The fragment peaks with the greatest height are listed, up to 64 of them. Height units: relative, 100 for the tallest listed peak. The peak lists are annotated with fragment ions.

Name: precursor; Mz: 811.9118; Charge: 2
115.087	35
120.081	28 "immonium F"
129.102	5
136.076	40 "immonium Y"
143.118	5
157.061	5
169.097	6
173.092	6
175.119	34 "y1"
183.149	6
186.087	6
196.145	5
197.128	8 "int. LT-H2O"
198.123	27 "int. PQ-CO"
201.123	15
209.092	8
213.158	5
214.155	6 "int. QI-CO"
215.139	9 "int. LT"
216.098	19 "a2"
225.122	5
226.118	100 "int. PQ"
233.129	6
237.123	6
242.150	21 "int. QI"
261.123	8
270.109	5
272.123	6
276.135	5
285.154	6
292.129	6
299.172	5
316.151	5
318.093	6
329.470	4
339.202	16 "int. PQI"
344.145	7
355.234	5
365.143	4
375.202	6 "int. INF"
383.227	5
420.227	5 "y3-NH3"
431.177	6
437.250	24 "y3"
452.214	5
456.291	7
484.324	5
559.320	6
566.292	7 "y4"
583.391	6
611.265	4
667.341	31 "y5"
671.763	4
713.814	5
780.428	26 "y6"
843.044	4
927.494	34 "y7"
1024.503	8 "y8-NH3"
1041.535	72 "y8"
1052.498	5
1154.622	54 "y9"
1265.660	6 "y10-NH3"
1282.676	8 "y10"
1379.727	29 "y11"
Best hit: NEPQINFLTEYVR, 0.99
Modifications: none | Precursor mass error: -0.6 ppm | Explained intensity: 71% | Cleavages seen: 10 of 12 | Protein: Single-stranded DNA-binding protein RIM1, mitochondrial (RIM1, P32445) | Residues: 67-79 | Protein's organism: Saccharomyces cerevisiae | Precursor neutral mass: 1621.809 Da | Cleavage: one end was not made by the enzyme

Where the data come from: In terms of species, the sample is from Saccharomyces cerevisiae. The digesting enzyme was trypsin. Acquired on Q Exactive HF.